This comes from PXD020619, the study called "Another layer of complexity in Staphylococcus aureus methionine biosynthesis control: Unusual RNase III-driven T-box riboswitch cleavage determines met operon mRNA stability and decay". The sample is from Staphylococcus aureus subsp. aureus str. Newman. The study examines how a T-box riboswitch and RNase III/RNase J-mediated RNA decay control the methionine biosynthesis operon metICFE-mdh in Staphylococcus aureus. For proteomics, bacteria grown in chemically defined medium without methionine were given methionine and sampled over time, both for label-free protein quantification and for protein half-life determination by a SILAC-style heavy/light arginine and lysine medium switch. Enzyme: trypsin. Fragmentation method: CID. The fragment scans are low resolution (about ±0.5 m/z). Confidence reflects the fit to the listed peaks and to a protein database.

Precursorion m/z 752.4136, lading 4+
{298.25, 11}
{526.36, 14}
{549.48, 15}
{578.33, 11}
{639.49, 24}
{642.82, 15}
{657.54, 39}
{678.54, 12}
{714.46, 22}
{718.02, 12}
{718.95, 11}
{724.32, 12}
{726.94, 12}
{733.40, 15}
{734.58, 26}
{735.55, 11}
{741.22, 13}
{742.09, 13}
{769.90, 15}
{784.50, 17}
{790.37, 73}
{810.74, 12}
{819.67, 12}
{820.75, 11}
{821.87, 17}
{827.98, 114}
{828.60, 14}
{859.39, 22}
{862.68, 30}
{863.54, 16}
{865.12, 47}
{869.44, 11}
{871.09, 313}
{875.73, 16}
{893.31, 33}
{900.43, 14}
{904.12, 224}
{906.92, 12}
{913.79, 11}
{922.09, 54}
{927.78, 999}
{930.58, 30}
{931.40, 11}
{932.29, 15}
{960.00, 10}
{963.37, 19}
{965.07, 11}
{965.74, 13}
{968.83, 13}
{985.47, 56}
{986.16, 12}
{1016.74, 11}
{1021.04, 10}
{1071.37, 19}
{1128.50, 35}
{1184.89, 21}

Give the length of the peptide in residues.
It has 26 residues.

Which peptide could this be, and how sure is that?
LIAVEILNTDLEEAHKNQILAEFLNR (confident, 99%)

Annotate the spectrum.
639.49 is b(6) | 714.46 is y(18)+++ | 734.58 is b(7)-H2O | 735.55 is b(7)-H2O isotope | 790.37 is y(20)+++ | 827.98 is y(21)+++ | 862.68 is y(7) | 863.54 is y(7) isotope | 871.09 is y(22)+++ | 904.12 is y(23)+++ | 927.78 is y(24)+++ | 1128.50 is y(19)++ | 1184.89 is y(20)++